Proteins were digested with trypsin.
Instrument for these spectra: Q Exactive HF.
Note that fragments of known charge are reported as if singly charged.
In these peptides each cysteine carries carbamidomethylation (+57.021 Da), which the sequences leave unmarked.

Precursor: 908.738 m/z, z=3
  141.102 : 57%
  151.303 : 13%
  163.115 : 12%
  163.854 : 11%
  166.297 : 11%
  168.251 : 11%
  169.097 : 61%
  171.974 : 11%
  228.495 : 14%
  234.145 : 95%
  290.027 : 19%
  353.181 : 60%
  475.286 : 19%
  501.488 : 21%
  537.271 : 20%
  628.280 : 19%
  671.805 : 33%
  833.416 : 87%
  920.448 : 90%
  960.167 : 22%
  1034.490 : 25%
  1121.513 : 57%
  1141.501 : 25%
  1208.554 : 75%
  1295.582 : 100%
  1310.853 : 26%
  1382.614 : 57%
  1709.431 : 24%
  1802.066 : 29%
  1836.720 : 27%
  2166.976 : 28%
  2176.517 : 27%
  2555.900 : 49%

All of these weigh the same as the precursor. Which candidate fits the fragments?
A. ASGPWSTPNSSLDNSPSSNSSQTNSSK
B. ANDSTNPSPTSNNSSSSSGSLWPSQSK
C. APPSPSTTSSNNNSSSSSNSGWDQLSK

(C)

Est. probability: 0.99
Explained peaks:
* 1295.582 = y12
* 234.145 = y2
* 920.448 = y8
* 833.416 = y7
* 1208.554 = y11
* 169.097 = b2
* 353.181 = b4
* 1121.513 = y10
* 141.102 = a2
* 1382.614 = y13
* 1141.501 = b12
* 1034.490 = y9
* 537.271 = b6
* 475.286 = y4